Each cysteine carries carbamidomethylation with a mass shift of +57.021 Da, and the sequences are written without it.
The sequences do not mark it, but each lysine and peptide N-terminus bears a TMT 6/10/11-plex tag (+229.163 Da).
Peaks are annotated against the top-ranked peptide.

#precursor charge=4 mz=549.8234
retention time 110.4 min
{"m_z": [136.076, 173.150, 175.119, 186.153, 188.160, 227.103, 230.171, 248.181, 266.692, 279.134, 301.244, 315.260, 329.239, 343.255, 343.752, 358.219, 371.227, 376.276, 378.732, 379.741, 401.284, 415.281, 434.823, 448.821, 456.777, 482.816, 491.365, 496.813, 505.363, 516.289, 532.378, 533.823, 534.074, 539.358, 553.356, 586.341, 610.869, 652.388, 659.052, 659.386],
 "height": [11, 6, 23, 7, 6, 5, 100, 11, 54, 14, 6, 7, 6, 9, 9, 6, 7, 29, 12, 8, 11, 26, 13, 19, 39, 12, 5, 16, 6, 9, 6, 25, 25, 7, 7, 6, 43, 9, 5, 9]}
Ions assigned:
y1 175.119
y2 532.378
y2^2+ 266.692
y4^2+ 379.741
b1 343.255
b3^2+ 415.281
b4^2+ 496.813
b5^2+ 553.356
b6^2+ 610.869
y4-NH3^2+ 371.227
a1 315.260
parent-CH4SO^4+ 533.823
immonium Y 136.076
whole tag 230.171
parent-CH4SO^4+ M+1 534.074
Possible sequences:
1. LKEYIDM[Oxidation]APEKR	confident, 99%
Modifications: oxidation on M7
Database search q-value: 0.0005
Measured neutral mass: 2195.264 Da

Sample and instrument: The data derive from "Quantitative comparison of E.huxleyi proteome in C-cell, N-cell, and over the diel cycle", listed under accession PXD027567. Taxonomy: Emiliania huxleyi. Protease used: trypsin. Instrument and fragmentation method: Q Exactive HF, HCD.